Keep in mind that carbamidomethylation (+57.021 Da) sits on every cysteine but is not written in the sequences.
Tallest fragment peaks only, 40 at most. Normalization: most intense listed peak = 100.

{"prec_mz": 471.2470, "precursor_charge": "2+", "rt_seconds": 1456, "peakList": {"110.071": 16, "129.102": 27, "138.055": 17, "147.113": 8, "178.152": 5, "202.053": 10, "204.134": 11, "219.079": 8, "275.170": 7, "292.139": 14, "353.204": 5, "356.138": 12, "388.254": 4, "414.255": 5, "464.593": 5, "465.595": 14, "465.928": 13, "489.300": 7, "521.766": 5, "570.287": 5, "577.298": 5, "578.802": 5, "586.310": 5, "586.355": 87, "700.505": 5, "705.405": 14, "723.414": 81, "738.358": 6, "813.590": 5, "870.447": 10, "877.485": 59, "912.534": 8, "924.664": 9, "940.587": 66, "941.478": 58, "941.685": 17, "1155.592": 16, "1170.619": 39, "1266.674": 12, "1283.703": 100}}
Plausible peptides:
1. AM[+15.9949]HPTLAGK (0.99)
Modifications: oxidation on M2 | Monoisotopic mass: 940.4800 Da | Matched intensity: 39% | Backbone bonds with an ion: 8 of 8 | Measured neutral mass: 940.479 Da
Peak annotations: 586.355 is y6 | 723.414 is y7 | 129.102 is y1-H2O | 110.071 is imm(H) | 705.405 is y7-H2O | 292.139 is b3-CH4SO | 356.138 is b3 | 204.134 is y2 | 870.447 is y8 | 219.079 is b2 | 147.113 is y1 | 275.170 is y3 | 489.300 is y5 | 738.358 is b7 | 353.204 is y7-H2O^2+ | 388.254 is y4

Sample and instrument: Sampled organism(s): Homo sapiens. Immunopeptidomics of the Jurkat T-cell leukemia line, in which HLA class I peptides were isolated after cell lysis with different detergents at concentrations above or below their critical micelle concentration. The data serve to test a computational pipeline that refines peptide-spectrum assignment using the HLA allele binding specificities of the cell line. Conditions of this sample: strain: Jurkat; material: cells; health: T-cell acute lymphoblastic leukemia; treatment: lysis with sodium deoxycholate; dose: 0.25% (w/v); extract: HLA class I immunoprecipitation (W6/32); fraction: pooled odd fractions. These peptides were analyzed without prior protease digestion. Measurements were performed with Orbitrap Fusion Lumos as the instrument.